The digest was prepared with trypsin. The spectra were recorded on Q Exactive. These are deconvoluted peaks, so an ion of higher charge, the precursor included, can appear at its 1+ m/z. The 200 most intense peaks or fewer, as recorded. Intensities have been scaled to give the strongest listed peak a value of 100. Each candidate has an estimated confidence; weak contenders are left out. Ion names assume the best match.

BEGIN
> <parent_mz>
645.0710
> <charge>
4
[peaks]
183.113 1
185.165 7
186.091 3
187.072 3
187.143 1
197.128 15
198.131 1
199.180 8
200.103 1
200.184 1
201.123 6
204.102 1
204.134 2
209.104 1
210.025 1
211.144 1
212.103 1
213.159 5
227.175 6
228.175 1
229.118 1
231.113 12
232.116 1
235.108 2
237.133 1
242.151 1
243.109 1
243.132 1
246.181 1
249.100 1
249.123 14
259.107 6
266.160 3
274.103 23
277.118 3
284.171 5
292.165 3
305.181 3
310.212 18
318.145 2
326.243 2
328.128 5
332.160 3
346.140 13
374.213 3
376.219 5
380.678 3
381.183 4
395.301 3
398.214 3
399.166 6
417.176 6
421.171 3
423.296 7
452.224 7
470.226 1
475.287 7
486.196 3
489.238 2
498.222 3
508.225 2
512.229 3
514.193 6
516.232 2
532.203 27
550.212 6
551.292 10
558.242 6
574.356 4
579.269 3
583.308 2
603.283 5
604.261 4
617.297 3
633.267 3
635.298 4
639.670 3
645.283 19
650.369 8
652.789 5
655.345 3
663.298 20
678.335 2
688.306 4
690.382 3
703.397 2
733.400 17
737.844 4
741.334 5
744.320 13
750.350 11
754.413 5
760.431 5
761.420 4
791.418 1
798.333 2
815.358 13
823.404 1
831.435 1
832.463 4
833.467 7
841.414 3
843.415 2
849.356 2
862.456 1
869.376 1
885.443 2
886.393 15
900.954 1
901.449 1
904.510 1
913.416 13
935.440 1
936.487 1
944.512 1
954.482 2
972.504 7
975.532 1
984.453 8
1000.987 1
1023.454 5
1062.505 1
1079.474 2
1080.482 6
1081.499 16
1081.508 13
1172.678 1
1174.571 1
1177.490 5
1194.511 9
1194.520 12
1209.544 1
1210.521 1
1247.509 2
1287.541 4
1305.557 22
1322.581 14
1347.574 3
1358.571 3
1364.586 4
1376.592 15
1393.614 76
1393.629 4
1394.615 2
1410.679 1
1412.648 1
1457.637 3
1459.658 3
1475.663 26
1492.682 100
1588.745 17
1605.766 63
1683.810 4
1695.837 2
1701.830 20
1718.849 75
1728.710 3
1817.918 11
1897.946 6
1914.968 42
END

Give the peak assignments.
internal VL-CO	185.165
internal AD	187.072
internal PV	197.128
internal PV 13C	198.131
internal LI-CO	199.180
internal AQ	200.103
internal LI-CO 13C	200.184
internal DI-CO	201.123
internal HA	209.104
internal IP	211.144
internal VL	213.159
internal LI	227.175
internal DI	229.118
internal FS	235.108
internal QN	243.109
a2	249.123
b2-H2O	259.107
y2-H2O	266.160
internal SAD	274.103
b2	277.118
y2	284.171
internal IPV	310.212
internal VLI	326.243
b3-H2O	346.140
y3-NH3	381.183
y3	398.214
b4-H2O	417.176
internal FSAD	421.171
internal IPVL	423.296
y8^2	512.229
b5-H2O	532.203
b5	550.212
y4	558.242
a6	635.298
b6	663.298
y5	744.320
y6-NH3	798.333
y6	815.358
b8-H2O	841.414
y7-NH3	869.376
y7	886.393
y16-NH3^2	900.954
y16-NH3^2 13C	901.449
a9	944.512
b9-H2O	954.482
b9	972.504
y8	1023.454
y9	1080.482
y10-NH3	1177.490
y10	1194.520
y11-NH3	1305.557
y11	1322.581
y12-NH3	1376.592
y12	1393.614
y12 13C	1394.615
y13-NH3	1475.663
y13	1492.682
y14-NH3	1588.745
y14	1605.766
y15-NH3	1701.830
y15	1718.849
y16	1817.918
y17-NH3	1897.946
y17	1914.968

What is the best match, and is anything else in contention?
{"EFSADIPVLIVAQNGHAAWC(cam)NHK": 0.99}

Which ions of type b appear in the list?
b2, b5, b6 and b9.